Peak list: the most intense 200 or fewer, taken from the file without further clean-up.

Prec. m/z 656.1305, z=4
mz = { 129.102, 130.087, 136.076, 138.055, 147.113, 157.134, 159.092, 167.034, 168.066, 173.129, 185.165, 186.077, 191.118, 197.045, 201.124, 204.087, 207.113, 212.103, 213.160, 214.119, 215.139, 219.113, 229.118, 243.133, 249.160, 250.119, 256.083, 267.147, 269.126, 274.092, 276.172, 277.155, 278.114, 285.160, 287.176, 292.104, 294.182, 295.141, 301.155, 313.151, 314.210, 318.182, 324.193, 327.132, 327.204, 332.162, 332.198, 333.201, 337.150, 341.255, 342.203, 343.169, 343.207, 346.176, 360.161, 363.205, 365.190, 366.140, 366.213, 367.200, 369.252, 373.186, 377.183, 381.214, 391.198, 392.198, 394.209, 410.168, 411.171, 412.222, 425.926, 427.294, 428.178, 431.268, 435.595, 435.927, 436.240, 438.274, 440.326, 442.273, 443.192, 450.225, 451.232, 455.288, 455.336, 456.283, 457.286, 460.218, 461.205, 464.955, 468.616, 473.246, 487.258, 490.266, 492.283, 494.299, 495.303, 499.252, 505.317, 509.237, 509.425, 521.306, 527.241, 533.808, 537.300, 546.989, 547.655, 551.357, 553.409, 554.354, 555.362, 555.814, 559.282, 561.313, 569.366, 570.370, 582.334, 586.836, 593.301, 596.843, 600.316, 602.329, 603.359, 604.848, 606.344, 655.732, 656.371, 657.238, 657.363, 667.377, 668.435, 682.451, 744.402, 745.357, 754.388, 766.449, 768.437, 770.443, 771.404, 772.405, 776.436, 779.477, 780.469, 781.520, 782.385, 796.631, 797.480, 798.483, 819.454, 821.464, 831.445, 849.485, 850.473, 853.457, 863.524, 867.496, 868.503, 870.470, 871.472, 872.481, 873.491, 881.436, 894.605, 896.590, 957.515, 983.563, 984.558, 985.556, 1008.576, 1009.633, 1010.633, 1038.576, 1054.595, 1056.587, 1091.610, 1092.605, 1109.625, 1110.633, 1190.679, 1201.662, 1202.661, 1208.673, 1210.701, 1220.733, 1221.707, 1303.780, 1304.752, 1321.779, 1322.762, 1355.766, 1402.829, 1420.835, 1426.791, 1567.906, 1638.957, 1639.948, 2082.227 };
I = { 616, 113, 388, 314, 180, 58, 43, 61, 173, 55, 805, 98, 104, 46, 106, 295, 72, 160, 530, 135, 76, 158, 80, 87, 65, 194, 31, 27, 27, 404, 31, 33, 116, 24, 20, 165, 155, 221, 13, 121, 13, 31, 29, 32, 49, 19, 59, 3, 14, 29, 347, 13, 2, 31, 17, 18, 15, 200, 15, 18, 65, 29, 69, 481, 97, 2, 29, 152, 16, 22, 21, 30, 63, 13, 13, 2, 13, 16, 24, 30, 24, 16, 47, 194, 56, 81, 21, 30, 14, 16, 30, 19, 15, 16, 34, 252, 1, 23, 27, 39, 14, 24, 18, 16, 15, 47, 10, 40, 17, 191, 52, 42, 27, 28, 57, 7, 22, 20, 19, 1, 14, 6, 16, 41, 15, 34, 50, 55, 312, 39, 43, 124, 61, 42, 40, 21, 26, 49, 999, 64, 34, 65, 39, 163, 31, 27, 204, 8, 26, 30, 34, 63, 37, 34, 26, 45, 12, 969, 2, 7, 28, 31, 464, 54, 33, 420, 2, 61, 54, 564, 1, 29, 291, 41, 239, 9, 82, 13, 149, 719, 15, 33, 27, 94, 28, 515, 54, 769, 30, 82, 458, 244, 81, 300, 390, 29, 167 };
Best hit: IVELVKVLDPNTVFALVNYISFK (prob. 0.99)
PTMs: none | Molecular formula: C126H201N27O33 | Theoretical neutral mass: 2620.4880 Da | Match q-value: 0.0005 | Protein match: Alpha-1-antiproteinase (SERPINA1, P34955) | Position in protein: 191-213 | Observed mass: 2620.493 Da
Fragment assignments: 129.102 is y1-H2O | 130.087 is y1-NH3 | 136.076 is Imm-Y | 147.113 is y1 | 173.129 is internal TV-CO | 185.165 is a2 | 191.118 is internal FA-CO | 201.124 is internal TV | 212.103 is internal PN | 213.160 is b2 | 214.119 is internal VN | 215.139 is internal EL-CO | 219.113 is internal FA | 229.118 is internal VE | 243.133 is internal EL | 250.119 is internal NY-CO | 276.172 is y2-H2O | 277.155 is y2-NH3 | 278.114 is internal NY | 294.182 is y2 | 295.141 is internal PNT-H2O | 313.151 is internal PNT | 314.210 is a3 | 318.182 is internal VFA | 324.193 is b3-H2O | 327.132 is internal DPN | 327.204 is internal LVN | 332.198 is internal FAL | 333.201 is internal FAL 13C | 341.255 is internal LVK | 342.203 is b3 | 343.207 is b3 13C | 363.205 is y3-H2O | 377.183 is internal VNY | 381.214 is y3 | 391.198 is internal NYI | 392.198 is internal NYI 13C | 412.222 is internal PNTV | 427.294 is a4 | 428.178 is internal DPNT | 431.268 is internal VFAL | 440.326 is internal LVKV | 455.288 is b4 | 456.283 is internal KVLD | 457.286 is internal KVLD 13C | 490.266 is internal LVNY | 492.283 is y8++ | 494.299 is y4 | 495.303 is y4 13C | 505.317 is b9++ | 554.354 is b5 | 555.362 is b5 13C | 682.451 is b6 | 754.388 is y6-NH3 | 771.404 is y6 | 772.405 is y6 13C | 781.520 is b7 | 853.457 is y7-NH3 | 870.470 is y7 | 871.472 is y7 13C | 894.605 is b8 | 983.563 is y8 | 984.558 is y8 13C | 1009.633 is b9 | 1010.633 is b9 13C | 1054.595 is y9 | 1201.662 is y10 | 1202.661 is y10 13C | 1220.733 is b11 | 1303.780 is b12-H2O | 1304.752 is b12-NH3 | 1321.779 is b12 | 1402.829 is b13-H2O | 1420.835 is b13 | 1567.906 is b14 | 1638.957 is b15 | 1639.948 is b15 13C

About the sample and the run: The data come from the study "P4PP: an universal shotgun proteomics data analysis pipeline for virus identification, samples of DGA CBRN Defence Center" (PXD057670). Digestion was done with trypsin. Tandem mass spectra were obtained on Q Exactive.